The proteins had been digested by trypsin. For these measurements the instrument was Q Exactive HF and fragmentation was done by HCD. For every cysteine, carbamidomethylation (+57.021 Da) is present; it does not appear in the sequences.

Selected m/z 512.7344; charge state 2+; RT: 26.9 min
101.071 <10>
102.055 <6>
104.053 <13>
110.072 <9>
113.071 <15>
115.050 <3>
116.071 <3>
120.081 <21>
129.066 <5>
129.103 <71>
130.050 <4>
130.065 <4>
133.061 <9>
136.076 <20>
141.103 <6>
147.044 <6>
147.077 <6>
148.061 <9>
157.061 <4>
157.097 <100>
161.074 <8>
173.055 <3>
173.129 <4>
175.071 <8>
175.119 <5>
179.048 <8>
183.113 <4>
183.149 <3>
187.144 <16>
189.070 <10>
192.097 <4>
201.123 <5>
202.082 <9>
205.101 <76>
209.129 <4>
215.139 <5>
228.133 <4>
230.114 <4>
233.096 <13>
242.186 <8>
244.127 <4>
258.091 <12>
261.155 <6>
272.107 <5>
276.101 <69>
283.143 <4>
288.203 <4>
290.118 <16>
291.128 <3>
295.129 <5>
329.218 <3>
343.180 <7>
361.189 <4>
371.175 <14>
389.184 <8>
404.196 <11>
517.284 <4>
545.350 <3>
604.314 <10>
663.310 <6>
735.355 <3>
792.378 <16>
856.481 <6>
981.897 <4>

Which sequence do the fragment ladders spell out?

Precursor at m/z 512.7344 and 2+, hence neutral mass 1023.454 Da.

y ladder from the C-terminus, baseline water + proton = 19.018:
y1 179.048: +160.030 = C(+57.02)
y2 276.101: +97.053 = P
y3 404.196: +128.095 = K
y4 517.284: +113.088 = L/I
y5 604.314: +87.030 = S
y6 735.355: +131.041 = M
y7 792.378: +57.023 = G
Whole peptide (MH+) minus the last y ion: 232.08 = a gap that fits M + T (order open)

b series, reading in from the N-terminus, initial value a proton (1.007):
b2 233.096: +232.089 = a gap that fits M + T (order open)
b3 290.118: +57.022 = G

These steps get as far as (232.089 Da)GMSLKPC, leaving the gaps open. L is written for L/I.

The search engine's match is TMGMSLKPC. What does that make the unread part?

232.089 = TM (calculated 232.088)
Whole peptide: calculated 1023.455 Da, measured 1023.454.

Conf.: almost certain, 99%
Explained peaks: 179.05: y1 | 276.10: y2 | 404.20: y3 | 517.28: y4 | 604.31: y5 | 735.36: y6 | 792.38: y7 | 233.10: b2 | 290.12: b3 | 258.09: y2-H2O | 272.11: b3-H2O | 205.10: a2 | 329.22: internal SLK | 389.18: internal GMSL | 104.05: Imm-M